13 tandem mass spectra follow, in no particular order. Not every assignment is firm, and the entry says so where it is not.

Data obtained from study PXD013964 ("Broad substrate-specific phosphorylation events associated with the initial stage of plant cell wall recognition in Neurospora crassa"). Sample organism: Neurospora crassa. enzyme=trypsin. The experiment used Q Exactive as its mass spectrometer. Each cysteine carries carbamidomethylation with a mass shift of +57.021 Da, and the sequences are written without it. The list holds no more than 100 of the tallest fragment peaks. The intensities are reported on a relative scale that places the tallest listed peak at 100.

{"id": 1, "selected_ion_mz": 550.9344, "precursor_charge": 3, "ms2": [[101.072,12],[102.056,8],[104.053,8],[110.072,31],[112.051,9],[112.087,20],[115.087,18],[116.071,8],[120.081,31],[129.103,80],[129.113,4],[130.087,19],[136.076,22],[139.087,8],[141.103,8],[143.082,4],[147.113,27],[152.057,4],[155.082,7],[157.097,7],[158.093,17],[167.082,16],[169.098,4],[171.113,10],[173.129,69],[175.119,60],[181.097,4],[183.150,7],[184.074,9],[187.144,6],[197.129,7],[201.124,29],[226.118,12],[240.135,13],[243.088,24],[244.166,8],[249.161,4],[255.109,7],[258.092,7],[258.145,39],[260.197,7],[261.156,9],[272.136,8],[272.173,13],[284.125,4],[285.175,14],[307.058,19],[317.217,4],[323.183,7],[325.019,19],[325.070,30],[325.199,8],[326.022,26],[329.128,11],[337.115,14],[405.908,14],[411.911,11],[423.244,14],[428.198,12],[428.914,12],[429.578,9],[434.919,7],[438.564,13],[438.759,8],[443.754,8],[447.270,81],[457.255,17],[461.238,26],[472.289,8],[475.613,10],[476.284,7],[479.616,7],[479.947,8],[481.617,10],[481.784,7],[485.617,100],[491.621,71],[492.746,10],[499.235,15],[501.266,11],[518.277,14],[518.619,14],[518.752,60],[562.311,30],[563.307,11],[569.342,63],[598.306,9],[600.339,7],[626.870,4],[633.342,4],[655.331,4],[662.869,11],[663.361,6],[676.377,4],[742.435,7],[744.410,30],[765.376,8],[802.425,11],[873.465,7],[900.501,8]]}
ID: LGS[+79.9663]PRS[+79.9663]PARPPSLR (0.99)
Modified residues: phosphorylation on S3 and phosphorylation on S6; Monoisotopic mass: 1649.7804 Da; Mass error: +0.6 ppm
Assignments: 447.270 y8++, 569.342 y5, 175.119 y1, 112.087 R-NH3 immonium, 158.093 y1-NH3, 285.175 y5++, 518.277 parent-H3PO4+++, 438.564 y11+++, 240.135 b3-H3PO4, 171.113 b2, 492.746 b9-H3PO4++, 472.289 y4, 438.759 y8-NH3++, 481.784 y9-H3PO4++, 129.113 R immonium

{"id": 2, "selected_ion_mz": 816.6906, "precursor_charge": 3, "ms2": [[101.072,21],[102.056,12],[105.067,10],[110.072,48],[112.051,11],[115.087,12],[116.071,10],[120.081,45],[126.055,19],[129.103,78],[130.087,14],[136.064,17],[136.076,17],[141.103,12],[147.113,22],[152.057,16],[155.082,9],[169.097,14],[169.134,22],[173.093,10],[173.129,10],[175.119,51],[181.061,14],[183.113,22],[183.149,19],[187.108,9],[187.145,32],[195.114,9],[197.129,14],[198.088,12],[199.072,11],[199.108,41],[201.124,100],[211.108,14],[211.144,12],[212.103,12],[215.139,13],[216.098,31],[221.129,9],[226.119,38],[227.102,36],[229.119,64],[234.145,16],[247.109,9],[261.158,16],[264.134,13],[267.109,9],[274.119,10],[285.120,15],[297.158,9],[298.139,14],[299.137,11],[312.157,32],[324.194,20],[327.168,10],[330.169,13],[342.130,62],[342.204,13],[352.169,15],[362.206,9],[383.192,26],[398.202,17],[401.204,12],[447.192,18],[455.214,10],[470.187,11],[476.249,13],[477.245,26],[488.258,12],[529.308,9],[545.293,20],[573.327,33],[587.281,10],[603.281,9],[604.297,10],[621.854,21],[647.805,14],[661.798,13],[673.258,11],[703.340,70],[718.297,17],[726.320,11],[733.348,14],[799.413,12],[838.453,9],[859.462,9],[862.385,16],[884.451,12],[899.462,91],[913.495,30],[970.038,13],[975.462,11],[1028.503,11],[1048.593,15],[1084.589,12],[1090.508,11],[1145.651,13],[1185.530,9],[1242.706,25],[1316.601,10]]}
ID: DLTALKEDDS[+79.9663]DHEPVPEAGSSR (0.90)
Modified residues: phosphorylation on S10; Monoisotopic mass: 2447.0490 Da; Mass error: +0.4 ppm
Assignments: 201.124 a2, 899.462 y9, 703.340 y7, 229.119 b2, 175.119 y1, 110.072 H immonium, 312.157 b3-H2O, 216.098 int AGS, 383.192 b4-H2O, 477.245 y5, 352.169 y7++, 211.108 b2-H2O, 298.139 int PEA, 661.798 b12-H3PO4++, 330.169 b3, 102.056 E immonium, 401.204 b4, 198.088 int AGS-H2O, 726.320 b13-H3PO4++, 1028.503 y10, 1185.530 b11-H3PO4

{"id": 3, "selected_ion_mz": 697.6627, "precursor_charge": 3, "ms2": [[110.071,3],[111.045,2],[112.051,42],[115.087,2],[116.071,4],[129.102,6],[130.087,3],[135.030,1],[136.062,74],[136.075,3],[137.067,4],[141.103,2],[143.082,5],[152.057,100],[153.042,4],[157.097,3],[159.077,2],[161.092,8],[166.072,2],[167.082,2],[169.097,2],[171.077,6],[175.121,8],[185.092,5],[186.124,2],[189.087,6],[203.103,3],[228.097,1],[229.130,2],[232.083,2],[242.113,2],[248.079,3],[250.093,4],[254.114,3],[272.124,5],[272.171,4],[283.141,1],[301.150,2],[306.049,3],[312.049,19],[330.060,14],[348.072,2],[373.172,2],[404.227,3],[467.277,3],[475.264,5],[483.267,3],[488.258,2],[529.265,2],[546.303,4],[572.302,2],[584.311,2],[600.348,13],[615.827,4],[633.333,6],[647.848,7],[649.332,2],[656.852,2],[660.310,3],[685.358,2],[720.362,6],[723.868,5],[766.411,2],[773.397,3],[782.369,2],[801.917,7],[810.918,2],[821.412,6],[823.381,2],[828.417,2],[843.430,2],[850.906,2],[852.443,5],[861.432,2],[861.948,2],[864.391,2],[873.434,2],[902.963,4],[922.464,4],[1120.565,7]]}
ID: TSTTGVSRT[+79.9663]PTTTSSAASAAR (0.60); else TSTTGVS[+79.9663]RTPTTTSSAASAAR (0.35)
Positional isomers that this scan does not fully resolve.
Assignments for the leading candidate: 161.092 a2, 175.121 y1, 801.917 y17-H3PO4++, 1120.565 y12, 720.362 y8, 189.087 b2, 633.333 y7, 171.077 b2-H2O, 821.412 y9, 475.264 y5, 852.443 y18-H3PO4++, 723.868 y15-H3PO4++, 272.124 b3-H2O, 546.303 y6, 902.963 y19-H3PO4++, 922.464 y10, 773.397 y16-H3PO4++, 404.227 y4, 529.265 b6-H2O, 850.906 y17++, 301.150 int AASA, 373.172 b4-H2O, 229.130 y2-NH3

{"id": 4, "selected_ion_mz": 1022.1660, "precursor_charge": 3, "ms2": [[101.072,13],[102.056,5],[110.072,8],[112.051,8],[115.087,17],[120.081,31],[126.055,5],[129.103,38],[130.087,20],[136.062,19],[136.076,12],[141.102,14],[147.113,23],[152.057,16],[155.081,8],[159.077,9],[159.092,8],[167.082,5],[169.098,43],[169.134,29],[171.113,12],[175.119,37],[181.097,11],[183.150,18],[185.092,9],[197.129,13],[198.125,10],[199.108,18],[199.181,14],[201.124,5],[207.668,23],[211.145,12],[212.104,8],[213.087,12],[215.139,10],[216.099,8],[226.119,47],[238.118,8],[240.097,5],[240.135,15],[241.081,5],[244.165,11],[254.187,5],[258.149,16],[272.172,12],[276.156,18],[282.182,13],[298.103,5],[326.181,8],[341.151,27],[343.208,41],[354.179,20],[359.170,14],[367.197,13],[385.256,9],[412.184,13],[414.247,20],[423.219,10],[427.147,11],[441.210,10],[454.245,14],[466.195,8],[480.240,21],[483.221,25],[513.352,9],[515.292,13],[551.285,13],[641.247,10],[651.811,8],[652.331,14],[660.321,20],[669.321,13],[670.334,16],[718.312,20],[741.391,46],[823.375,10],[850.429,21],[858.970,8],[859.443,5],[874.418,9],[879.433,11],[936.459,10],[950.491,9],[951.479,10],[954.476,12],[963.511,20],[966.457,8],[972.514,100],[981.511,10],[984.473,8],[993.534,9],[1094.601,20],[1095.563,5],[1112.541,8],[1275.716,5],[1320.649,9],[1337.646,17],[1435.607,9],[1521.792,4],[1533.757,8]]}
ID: WATIPDQAAPTPAIPVPQQSSS[+79.9663]PETAPAR (0.55); else WATIPDQAAPTPAIPVPQQSS[+79.9663]SPETAPAR (0.20); else WATIPDQAAPTPAIPVPQQS[+79.9663]SSPETAPAR (0.15)
Positional isomers that this scan does not fully resolve.
Assignments for the leading candidate: 741.391 y7, 343.208 y3, 175.119 y1, 483.221 int PDQAA, 354.179 int PQQ, 718.312 y13++, 414.247 y4, 1337.646 y13-H3PO4, 258.149 y5++, 240.135 int AAP, 454.245 b4-H2O, 359.170 b3, 669.321 y13-H3PO4++, 515.292 y5, 282.182 int PAI, 412.184 int PDQA, 367.197 int APTP, 101.072 Q immonium, 954.476 b9, 441.210 int PQQS, 936.459 b9-H2O, 1320.649 b13, 1435.607 y13, 984.473 y10-H3PO4, 1112.541 y11-H3PO4, 1533.757 y15-H3PO4, 326.181 y3-NH3, 159.092 W immonium, 102.056 E immonium, 859.443 y17-H3PO4++

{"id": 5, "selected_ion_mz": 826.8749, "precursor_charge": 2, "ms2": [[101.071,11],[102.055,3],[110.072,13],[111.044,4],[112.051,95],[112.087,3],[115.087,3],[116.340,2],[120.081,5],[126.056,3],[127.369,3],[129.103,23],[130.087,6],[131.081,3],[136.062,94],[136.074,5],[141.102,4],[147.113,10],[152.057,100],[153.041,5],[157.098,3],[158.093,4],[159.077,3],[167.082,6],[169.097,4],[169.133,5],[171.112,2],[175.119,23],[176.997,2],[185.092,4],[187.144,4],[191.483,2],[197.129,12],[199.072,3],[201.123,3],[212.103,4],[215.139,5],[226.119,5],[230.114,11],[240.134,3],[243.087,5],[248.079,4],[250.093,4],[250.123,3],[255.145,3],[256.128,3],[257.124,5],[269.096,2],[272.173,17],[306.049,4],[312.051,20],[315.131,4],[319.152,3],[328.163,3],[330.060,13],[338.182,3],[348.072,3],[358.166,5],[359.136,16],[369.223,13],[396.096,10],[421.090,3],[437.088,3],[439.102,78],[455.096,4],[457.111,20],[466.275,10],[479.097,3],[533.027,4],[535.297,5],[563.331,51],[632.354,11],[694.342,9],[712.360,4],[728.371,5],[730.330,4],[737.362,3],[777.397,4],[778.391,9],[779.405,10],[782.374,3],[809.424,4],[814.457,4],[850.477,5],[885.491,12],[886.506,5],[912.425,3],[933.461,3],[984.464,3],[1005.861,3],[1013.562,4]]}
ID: ITT[+79.9663]QQASIS[+79.9663]PPPPR (0.60); else ITTQQAS[+79.9663]IS[+79.9663]PPPPR (0.30); else IT[+79.9663]TQQASIS[+79.9663]PPPPR (0.05)
Positional isomers that this scan does not fully resolve.
Assignments for the leading candidate: 563.331 y5, 175.119 y1, 272.173 y2, 369.223 y3, 197.129 b2-H2O, 632.354 y6-H3PO4, 101.071 Q immonium, 466.275 y4, 215.139 b2, 187.144 a2, 158.093 y1-NH3, 730.330 y6, 712.360 b7-H3PO4, 984.464 y9-NH3, 255.145 y2-NH3, 912.425 y8-H2O, 112.087 R-NH3 immonium

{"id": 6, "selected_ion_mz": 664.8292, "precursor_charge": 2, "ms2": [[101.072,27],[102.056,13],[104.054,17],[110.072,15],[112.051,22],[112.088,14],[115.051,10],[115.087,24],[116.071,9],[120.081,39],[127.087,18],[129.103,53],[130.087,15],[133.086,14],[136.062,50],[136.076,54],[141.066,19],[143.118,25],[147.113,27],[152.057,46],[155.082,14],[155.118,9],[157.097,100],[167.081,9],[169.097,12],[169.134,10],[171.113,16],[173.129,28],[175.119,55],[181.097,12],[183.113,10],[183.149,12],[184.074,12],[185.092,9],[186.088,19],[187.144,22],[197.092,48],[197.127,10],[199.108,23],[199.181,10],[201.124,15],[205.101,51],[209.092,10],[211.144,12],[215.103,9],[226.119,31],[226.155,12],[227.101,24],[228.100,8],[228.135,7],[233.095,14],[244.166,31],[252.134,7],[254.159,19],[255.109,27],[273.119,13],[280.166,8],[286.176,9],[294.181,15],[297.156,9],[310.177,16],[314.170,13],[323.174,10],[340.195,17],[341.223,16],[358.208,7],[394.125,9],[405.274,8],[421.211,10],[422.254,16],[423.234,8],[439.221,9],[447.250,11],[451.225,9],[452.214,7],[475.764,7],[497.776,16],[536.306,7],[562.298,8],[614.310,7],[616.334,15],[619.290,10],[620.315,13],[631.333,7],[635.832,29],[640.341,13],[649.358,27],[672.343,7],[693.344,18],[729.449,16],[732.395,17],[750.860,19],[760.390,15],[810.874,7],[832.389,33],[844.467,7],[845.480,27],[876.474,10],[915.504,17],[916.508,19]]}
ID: GGASILT[+79.9663]PLEYK (0.99)
Modified residues: phosphorylation on T7; Monoisotopic mass: 1327.6425 Da; Mass error: +1.0 ppm
Assignments: 136.076 Y immonium, 129.103 y1-H2O, 649.358 y5, 147.113 y1, 845.480 y7-H3PO4, 255.109 b4-H2O, 186.088 b3, 732.395 y6-H3PO4, 310.177 y2, 130.087 y1-NH3, 273.119 b4, 102.056 E immonium, 421.211 y3-H2O, 115.051 b2, 439.221 y3

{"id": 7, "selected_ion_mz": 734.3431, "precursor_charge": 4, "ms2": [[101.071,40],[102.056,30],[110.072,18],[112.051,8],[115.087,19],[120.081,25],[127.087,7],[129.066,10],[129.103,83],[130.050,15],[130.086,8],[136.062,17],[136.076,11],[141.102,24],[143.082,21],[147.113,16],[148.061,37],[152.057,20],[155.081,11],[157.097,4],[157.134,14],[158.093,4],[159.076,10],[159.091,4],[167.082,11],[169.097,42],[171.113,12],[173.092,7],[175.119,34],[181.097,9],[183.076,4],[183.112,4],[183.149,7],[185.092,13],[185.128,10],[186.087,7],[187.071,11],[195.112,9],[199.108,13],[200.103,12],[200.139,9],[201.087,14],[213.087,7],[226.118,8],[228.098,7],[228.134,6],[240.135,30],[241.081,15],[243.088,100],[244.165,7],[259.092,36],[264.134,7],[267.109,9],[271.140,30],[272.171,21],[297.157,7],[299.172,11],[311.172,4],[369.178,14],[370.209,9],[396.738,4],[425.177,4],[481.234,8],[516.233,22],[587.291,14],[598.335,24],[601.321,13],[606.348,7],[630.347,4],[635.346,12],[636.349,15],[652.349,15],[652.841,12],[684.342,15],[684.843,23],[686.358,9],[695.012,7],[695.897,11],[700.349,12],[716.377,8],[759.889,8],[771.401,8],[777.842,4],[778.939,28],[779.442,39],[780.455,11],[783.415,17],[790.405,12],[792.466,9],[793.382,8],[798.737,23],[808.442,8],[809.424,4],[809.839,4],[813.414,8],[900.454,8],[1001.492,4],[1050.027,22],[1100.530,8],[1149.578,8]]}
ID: GTSS[+79.9663]QPPTPAGPRPPSHSNTSSQPTQPR (0.35); else GTS[+79.9663]SQPPTPAGPRPPSHSNTSSQPTQPR (0.30); else GTSSQPPT[+79.9663]PAGPRPPSHSNTSSQPTQPR (0.20)
Positional isomers that this scan does not fully resolve.
Assignments for the leading candidate: 101.071 Q immonium, 175.119 y1, 598.335 y5, 798.737 y23+++, 1050.027 y20++, 272.171 y2, 110.072 H immonium, 700.349 y20+++, 159.076 b2, 1100.530 y21++, 813.414 y7, 900.454 y8, 228.098 b3-H2O, 1001.492 y9, 158.093 y1-NH3

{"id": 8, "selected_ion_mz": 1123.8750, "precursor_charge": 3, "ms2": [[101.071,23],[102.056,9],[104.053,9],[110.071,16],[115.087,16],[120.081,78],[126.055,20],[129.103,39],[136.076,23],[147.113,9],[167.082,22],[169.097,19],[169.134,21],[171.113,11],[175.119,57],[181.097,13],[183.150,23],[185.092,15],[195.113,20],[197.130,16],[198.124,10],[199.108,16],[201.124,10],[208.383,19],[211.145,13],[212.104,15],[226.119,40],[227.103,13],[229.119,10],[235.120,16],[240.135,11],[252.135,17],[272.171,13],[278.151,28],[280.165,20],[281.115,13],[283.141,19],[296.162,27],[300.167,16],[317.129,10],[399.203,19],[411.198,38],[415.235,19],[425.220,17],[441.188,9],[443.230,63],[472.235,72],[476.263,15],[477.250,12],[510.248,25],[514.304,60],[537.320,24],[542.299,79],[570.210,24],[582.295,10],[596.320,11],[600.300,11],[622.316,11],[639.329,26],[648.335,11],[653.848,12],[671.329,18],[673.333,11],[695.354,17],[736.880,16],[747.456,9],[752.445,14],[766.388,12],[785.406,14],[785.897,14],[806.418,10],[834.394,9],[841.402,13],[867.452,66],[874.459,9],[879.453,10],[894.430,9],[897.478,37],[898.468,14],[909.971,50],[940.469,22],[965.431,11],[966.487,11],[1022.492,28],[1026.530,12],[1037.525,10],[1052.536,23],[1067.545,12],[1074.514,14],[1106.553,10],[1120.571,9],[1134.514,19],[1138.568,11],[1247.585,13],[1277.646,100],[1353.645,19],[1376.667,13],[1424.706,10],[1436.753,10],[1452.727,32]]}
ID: RTLSSPFDDDIPSIASPPPGTPGS[+79.9663]PPTVNVDR (0.60); else RTLSSPFDDDIPSIASPPPGT[+79.9663]PGSPPTVNVDR (0.30)
Positional isomers that this scan does not fully resolve.
Assignments for the leading candidate: 120.081 F immonium, 175.119 y1, 897.478 y8, 510.248 b9++, 940.469 b18-NH3++, 195.113 y3++, 1134.514 b10, 252.135 y4++, 736.880 y15-H3PO4++, 785.406 y16-H3PO4++, 1247.585 b11, 1067.545 b21-H2O++, 966.487 y9-H3PO4, 879.453 y8-H2O, 834.394 y16++, 1120.571 y11-H3PO4

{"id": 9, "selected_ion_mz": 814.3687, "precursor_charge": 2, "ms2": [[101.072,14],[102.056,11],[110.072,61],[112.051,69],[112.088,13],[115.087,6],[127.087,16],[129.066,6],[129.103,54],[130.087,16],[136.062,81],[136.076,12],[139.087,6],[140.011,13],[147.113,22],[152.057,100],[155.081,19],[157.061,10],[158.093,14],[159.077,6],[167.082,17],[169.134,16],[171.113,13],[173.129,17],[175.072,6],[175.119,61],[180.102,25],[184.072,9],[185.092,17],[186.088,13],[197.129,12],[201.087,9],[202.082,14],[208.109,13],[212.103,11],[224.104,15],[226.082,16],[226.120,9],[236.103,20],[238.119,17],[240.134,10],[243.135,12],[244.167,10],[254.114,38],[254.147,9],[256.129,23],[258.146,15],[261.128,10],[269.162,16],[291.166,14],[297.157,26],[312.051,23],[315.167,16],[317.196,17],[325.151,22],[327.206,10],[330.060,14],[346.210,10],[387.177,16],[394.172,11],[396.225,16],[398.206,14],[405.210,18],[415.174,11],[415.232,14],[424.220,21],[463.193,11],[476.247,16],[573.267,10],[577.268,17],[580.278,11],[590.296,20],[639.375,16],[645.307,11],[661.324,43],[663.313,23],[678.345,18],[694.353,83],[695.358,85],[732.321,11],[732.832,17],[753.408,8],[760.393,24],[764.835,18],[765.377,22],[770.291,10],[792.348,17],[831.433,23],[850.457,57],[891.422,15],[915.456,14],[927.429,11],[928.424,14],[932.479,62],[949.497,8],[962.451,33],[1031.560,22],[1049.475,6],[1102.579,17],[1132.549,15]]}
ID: SSS[+79.9663]PSAVTAVANANGSK (0.80); else SSSPS[+79.9663]AVTAVANANGSK (0.15)
Positional isomers that this scan does not fully resolve.
Assignments for the leading candidate: 932.479 y10, 129.103 y1-H2O, 661.324 y7, 760.393 y8, 831.433 y9, 147.113 y1, 1031.560 y11, 765.377 parent-H3PO4++, 590.296 y6, 405.210 y4, 678.345 y15-H3PO4++, 1102.579 y12, 476.247 y5, 130.087 y1-NH3, 291.166 y3, 915.456 y10-NH3, 157.061 b2-H2O, 573.267 y6-NH3, 175.072 b2

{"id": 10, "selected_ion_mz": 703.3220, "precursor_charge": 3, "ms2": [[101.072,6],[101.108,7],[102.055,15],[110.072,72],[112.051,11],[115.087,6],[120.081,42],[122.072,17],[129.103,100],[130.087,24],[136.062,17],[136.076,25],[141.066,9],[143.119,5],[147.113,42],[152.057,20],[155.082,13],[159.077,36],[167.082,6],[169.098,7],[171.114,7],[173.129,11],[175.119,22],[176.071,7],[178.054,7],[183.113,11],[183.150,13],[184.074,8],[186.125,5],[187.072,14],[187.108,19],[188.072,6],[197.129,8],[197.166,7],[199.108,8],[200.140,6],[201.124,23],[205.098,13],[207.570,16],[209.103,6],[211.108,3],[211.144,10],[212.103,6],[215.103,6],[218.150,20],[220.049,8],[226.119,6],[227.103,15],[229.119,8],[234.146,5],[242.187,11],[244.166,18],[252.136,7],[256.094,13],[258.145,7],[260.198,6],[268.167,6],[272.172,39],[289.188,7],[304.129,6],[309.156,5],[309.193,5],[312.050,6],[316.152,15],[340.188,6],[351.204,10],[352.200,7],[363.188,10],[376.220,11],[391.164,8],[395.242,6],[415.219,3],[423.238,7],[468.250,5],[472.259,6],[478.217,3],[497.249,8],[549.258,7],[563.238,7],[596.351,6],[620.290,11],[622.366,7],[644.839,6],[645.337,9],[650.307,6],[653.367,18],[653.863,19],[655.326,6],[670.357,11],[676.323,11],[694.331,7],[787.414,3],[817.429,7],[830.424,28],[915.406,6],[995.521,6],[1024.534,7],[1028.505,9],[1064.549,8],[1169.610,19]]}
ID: DAS[+79.9663]YATIHPEIPLAADSEK (0.45); else DASYAT[+79.9663]IHPEIPLAADSEK (0.30); else DASY[+79.9663]ATIHPEIPLAADSEK (0.25)
Positional isomers that this scan does not fully resolve.
Assignments for the leading candidate: 129.103 y1-H2O, 110.072 H immonium, 147.113 y1, 159.077 a2, 830.424 y8, 136.076 Y immonium, 130.087 y1-NH3, 1169.610 y11, 102.055 E immonium, 187.072 b2, 256.094 b3-H3PO4, 620.290 y6, 363.188 y3, 423.238 int ATIH, 549.258 y5, 352.200 int TIH, 101.108 K immonium, 258.145 y2-H2O, 340.188 int PEI, 472.259 y9++, 468.250 int PLAAD, 787.414 y15-H2O++, 478.217 y4

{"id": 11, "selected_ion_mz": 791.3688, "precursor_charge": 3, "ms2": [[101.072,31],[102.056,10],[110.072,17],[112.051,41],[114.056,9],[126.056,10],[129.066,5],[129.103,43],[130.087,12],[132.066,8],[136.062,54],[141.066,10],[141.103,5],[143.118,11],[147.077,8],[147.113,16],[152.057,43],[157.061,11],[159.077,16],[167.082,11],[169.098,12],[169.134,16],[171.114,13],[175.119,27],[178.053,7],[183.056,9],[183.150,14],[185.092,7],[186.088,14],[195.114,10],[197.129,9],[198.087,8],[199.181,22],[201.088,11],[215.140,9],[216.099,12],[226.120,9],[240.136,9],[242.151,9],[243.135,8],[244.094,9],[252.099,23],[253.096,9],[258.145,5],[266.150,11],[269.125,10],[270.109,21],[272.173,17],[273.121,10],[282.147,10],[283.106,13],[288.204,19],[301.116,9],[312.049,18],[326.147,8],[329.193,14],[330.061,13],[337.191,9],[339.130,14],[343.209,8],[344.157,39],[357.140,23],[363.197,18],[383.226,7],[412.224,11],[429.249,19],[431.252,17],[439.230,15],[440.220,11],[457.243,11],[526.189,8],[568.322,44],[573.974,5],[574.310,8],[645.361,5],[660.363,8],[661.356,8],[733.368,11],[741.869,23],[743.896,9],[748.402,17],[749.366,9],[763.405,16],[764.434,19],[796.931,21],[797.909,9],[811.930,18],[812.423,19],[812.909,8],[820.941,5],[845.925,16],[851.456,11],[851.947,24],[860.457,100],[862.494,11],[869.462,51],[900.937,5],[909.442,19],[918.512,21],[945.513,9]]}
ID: ASQGLPPGS[+79.9663]RGS[+79.9663]QAGPPVPQAPR (0.75); else AS[+79.9663]QGLPPGSRGS[+79.9663]QAGPPVPQAPR (0.20)
Positional isomers that this scan does not fully resolve.
Assignments for the leading candidate: 568.322 y5, 344.157 b4, 101.072 Q immonium, 175.119 y1, 918.512 y9, 270.109 b3-NH3, 764.434 y7, 909.442 y18-H3PO4++, 429.249 a5, 272.173 y2, 431.252 y8++, 159.077 b2, 439.230 b5-H2O, 457.243 b5, 440.220 b5-NH3, 273.121 int SQG, 141.066 b2-H2O, 269.125 b3-H2O, 749.366 y14++, 226.120 int AGP, 326.147 b4-H2O, 343.209 y3

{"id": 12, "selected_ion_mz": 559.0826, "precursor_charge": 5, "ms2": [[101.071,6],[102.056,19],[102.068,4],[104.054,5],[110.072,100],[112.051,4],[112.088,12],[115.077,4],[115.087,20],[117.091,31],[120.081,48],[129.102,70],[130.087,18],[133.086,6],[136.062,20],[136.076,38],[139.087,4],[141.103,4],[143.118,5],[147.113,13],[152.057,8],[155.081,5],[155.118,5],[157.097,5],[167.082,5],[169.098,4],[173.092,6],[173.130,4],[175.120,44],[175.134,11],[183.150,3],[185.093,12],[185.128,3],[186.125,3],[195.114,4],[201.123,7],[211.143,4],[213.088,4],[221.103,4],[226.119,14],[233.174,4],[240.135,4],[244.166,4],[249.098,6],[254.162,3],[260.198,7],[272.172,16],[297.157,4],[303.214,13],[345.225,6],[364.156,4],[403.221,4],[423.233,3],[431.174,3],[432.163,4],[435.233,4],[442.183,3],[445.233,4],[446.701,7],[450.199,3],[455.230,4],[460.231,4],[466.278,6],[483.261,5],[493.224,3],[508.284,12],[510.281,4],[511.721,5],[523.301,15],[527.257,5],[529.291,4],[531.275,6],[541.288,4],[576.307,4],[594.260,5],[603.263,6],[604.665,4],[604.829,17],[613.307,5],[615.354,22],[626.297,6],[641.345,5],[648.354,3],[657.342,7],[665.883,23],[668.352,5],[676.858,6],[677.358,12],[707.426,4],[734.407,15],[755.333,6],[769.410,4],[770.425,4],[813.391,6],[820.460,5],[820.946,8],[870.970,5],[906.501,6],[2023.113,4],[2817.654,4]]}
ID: TT[+79.9663]SRTQPQATTAHTTLPRPSTSSKR (0.60); else T[+79.9663]TSRTQPQATTAHTTLPRPSTSSKR (0.10); else TTS[+79.9663]RTQPQATTAHTTLPRPSTSSKR (0.10); else TTSRT[+79.9663]QPQATTAHTTLPRPSTSSKR (0.10)
Positional isomers that this scan does not fully resolve.
Assignments for the leading candidate: 110.072 H immonium, 175.120 y1, 665.883 y12++, 615.354 y11++, 734.407 y13++, 303.214 y2, 185.093 b2-H3PO4, 112.088 R-NH3 immonium, 508.284 y9++, 657.342 b6-H3PO4, 101.071 Q immonium, 906.501 y17++, 870.970 y16++, 820.460 y15++, 455.230 int TQPQ, 604.665 y17+++, 297.157 int PQA

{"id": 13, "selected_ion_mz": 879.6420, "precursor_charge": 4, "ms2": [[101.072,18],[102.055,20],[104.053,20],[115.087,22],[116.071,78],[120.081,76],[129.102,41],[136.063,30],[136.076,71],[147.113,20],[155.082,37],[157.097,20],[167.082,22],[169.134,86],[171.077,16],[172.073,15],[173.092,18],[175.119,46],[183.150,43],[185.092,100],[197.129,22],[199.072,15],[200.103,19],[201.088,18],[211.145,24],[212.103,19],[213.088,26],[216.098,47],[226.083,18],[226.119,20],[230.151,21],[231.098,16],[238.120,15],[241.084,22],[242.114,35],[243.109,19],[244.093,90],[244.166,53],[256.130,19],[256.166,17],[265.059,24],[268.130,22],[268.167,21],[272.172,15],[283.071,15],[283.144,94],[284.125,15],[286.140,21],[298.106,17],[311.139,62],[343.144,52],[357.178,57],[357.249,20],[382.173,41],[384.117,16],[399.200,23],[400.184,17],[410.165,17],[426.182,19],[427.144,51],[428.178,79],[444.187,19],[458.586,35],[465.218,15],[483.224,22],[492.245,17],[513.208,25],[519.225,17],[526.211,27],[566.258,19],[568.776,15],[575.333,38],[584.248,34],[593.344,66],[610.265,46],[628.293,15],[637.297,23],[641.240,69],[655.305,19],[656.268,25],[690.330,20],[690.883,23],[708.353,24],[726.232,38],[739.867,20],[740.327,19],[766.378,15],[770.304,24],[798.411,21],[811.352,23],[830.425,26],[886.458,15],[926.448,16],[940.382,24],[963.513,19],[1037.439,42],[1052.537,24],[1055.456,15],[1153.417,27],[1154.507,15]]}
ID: YFATTAAAQATGPLMGAATEAGNPVPSGGEPMNTS[+79.9663]P (0.90)
Modified residues: phosphorylation on S35; Monoisotopic mass: 3514.5422 Da; Mass error: -0.9 ppm
Assignments: 185.092 y2-H3PO4, 283.144 a2, 244.093 int GGE, 428.178 int PSGGE, 116.071 y1, 120.081 F immonium, 136.076 Y immonium, 311.139 b2, 343.144 int PMN, 382.173 b3, 242.114 int PSG, 1153.417 y11, 265.059 y2-H2O, 637.297 b6-H2O, 483.224 b4, 286.140 y3-H3PO4, 268.167 int GPL, 102.055 E immonium, 104.053 M immonium, 256.130 int TGP, 200.103 int GAA, 655.305 b6, 243.109 int AGN, 566.258 b5-H2O, 101.072 Q immonium, 226.083 int GGE-H2O, 400.184 y4-H3PO4, 384.117 y3, 238.120 int TGP-H2O, 1154.507 y12-H3PO4, 283.071 y2, 465.218 b4-H2O, 284.125 int GEP, 1055.456 y11-H3PO4